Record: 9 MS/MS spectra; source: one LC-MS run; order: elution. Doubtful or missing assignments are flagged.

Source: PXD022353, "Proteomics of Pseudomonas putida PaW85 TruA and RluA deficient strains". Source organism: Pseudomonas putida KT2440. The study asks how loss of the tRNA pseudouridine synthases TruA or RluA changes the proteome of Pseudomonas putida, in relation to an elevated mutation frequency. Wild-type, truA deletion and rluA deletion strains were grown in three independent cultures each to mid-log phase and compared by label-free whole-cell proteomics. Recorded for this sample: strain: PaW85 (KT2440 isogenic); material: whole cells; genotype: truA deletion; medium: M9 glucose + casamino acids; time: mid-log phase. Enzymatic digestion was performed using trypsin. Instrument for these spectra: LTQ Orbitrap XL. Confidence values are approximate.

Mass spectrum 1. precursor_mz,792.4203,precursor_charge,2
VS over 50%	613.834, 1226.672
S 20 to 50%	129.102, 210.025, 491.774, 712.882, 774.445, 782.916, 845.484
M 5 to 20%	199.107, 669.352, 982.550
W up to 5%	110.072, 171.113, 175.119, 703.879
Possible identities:
1) ASPTPFHATASLVQR at M+1 [90%]
Bonds covered: 6 of 14
Taxon: Pseudomonas putida
Order not shown by the fragments: A1-S2, P3-T4, P5-F6, T9-Q14
Fragment annotation:
y11^2 613.834
y11 1226.672
precursor-H2O^2 782.916
y8 845.484
y13^2 712.882
y7 774.445
y9^2 491.774
y9 982.550
internal-PT 199.107
imm. H 110.072
y13-H2O^2 703.879
y1 175.119
internal-PT-CO 171.113

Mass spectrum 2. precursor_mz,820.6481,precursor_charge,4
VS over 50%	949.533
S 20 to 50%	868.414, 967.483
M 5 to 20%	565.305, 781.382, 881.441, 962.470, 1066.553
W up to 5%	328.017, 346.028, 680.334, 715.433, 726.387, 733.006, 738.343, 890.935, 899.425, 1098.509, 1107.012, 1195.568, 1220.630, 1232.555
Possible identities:
1) QTAM[+15.9949]HSELHKQIDYVASQEVVSTDFVGSR at M+1 [70%]
2) QTAMHSELHKQIDYVSSQEVVSTDFVGSR at M+1 [15%]
Fragment annotation for the first candidate:
y8 868.414
y9 967.483
y7 781.382
y10 1066.553
y5 565.305
b19^2 1107.012
b19^3 738.343
b19-NH3^2 1098.509
y6 680.334
b15^2 899.425

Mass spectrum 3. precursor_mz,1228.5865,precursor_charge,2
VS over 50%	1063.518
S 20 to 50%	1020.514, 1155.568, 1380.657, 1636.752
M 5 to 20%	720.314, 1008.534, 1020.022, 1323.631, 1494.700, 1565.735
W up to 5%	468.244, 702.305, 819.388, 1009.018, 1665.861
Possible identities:
1) AVFEDSAVAANGPYPPNTWSYAK at M+1 [90%]
Bonds covered: 8 of 22
Taxon: Pseudomonas putida
Order not shown by the fragments: A1-A7, P13-Y14, P15-W19, S20-K23
Fragment annotation:
y9 1063.518
y12 1380.657
y11 1323.631
y13 1494.700
b7 720.314
y14 1565.735
b8 819.388
b7-H2O 702.305
y4 468.244

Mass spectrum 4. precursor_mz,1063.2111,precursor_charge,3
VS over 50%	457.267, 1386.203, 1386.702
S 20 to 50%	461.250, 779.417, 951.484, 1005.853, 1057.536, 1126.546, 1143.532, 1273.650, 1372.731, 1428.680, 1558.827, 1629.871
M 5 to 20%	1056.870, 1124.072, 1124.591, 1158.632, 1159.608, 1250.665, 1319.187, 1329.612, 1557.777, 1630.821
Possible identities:
1) VAYSGAHDATVAWVQAGKVDGGVLNASVWQK at M+3 [85%]
Bonds covered: 8 of 30
Taxon: Pseudomonas putida
Order not shown by the fragments: V1-A12, Q15-A16, G17-K18, G21-V28, W29-K31
Fragment annotation:
y15^2 779.417
b12 1143.532
y3 461.250
y13 1372.731
b14 1428.680
y12 1273.650
y11 1158.632
b13 1329.612

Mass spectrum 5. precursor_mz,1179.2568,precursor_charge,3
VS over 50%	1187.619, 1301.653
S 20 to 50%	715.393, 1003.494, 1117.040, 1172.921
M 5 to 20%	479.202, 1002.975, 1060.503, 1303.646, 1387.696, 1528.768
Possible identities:
1) LFRSPNPEKTEEGGSFLDNINPASLQVLSGC[+57.0215]R at M+3 [55%]
Fragment annotation:
y11 1187.619
y12 1301.653
b6 715.393
b18^2 1002.975
y14 1528.768
y4 479.202

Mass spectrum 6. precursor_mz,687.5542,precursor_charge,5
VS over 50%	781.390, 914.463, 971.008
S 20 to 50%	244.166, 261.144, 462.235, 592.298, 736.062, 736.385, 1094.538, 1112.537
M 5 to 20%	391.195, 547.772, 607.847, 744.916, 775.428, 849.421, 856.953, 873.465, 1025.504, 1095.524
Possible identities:
1) LYNAIQYGIDGNGLIDYDEVERLAVEHKPK at M+1 [30%]
2) LYNAVQYGIDANGLIDYDEVERLAVEHKPK at M+1 [25%]
3) LYNAIQYGIDGN[+0.9840]GLIDYDEVERLAVEHKPK [5%]
Fragment annotation for the first candidate:
y15^2 914.463
y16^2 971.008
b4 462.235
y2 244.166
y14^2 856.953
b7-NH3 849.421
b3 391.195
y13^2 775.428

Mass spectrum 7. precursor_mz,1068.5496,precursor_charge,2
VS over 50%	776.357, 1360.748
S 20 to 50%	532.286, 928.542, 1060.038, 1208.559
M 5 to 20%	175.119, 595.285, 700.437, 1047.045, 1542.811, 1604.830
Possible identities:
1) RFLDEN[+0.9840]GFLDVETPILTR [90%]
Bonds covered: 5 of 17
Taxon: Pseudomonas putida
Order not shown by the fragments: R1-D4, E5-N6, G7-D10, V11-E12, T13-T17
Fragment annotation:
b6 776.357
y12 1360.748
b4 532.286
y8 928.542
precursor-NH3^2 1060.038
b10 1208.559
y1 175.119
y14 1604.830
y6 700.437

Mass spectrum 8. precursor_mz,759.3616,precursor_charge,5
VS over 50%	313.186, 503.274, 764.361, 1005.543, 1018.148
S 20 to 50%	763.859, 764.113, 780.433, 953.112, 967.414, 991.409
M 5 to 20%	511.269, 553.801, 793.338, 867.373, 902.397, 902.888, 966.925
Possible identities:
1) DHFQSLQQHWDANEMDKISEFVTPQMLEFLK at M+1 [50%]
Fragment annotation:
y8 1005.543
y8^2 503.274
y6 780.433
b8-NH3 967.414
y9^2 553.801

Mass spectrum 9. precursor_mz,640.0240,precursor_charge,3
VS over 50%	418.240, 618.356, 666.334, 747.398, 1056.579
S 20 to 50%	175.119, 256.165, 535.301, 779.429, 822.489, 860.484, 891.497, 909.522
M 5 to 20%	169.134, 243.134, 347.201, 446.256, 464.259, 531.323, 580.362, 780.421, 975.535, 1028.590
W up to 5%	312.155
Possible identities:
1) RPNLVLESFLESLAATR at M+2 [99%]
Bonds covered: 10 of 16
Taxon: Pseudomonas putida
Order not shown by the fragments: R1-V5, L6-E7, A15-T16
Fragment annotation:
y7 747.398
y6 618.356
y4 418.240
b9 1056.579
y8 860.484
b8 909.522
b8-H2O 891.497
internal-LAA 256.165
y1 175.119
b7 822.489
b4-NH3 464.259
y3 347.201
b5 580.362
y5 531.323
a9 1028.590
internal-LE 243.134
b8-H2O^2 446.256